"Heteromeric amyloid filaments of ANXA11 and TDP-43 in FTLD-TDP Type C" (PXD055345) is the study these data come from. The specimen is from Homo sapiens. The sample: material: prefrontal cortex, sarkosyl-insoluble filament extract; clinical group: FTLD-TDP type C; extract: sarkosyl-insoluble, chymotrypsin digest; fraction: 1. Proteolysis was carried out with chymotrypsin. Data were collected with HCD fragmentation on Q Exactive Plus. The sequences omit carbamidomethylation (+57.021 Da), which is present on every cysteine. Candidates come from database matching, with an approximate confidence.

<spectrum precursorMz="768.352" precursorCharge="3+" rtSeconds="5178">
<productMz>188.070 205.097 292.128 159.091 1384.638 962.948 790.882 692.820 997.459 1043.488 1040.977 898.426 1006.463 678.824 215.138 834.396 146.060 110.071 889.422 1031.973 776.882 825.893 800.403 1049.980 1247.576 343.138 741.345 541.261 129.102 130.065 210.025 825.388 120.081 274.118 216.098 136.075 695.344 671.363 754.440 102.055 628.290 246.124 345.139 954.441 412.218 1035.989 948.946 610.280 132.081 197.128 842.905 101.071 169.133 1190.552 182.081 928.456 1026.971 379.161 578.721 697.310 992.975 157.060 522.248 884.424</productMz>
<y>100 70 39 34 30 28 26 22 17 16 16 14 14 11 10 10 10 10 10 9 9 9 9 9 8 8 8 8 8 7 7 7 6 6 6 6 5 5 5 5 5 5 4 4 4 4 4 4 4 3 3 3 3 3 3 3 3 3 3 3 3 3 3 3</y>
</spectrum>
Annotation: 205.097 y1, 292.128 y2, 159.091 imm W, 1384.638 b12, 962.948 b17++, 790.882 b14++, 692.820 b12++, 997.459 b18-H2O++, 1043.488 b9, 1040.977 b19-H2O++, 898.426 b16++, 1006.463 b18++, 834.396 b15++, 110.071 imm H, 889.422 b16-H2O++, 825.893 b15-H2O++ isotope, 800.403 b7, 1049.980 b19++, 1247.576 b11, 741.345 b13++, 541.261 internal-PVSQE, 825.388 b15-H2O++, 120.081 imm F, 274.118 y2-H2O, 216.098 internal-SQ, 671.363 b6, 102.055 imm E, 628.290 internal-PVSQES, 345.139 internal-SQE, 954.441 b17-NH3++, 412.218 internal-PVSQ, 197.128 internal-PV, 101.071 imm Q, 169.133 internal-PV-CO, 1190.552 b10, 928.456 b8, 379.161 y3, 522.248 b9++
ID: ALRGSWEQDFGHPVSQESSW
P(correct): 99%
Formula: C102H143N29O33 | Bond coverage: 14 of 19 | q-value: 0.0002 | From protein: SURP and G-patch domain-containing protein 2 (SUGP2, Q8IX01) | Precursor neutral mass: 2302.034 Da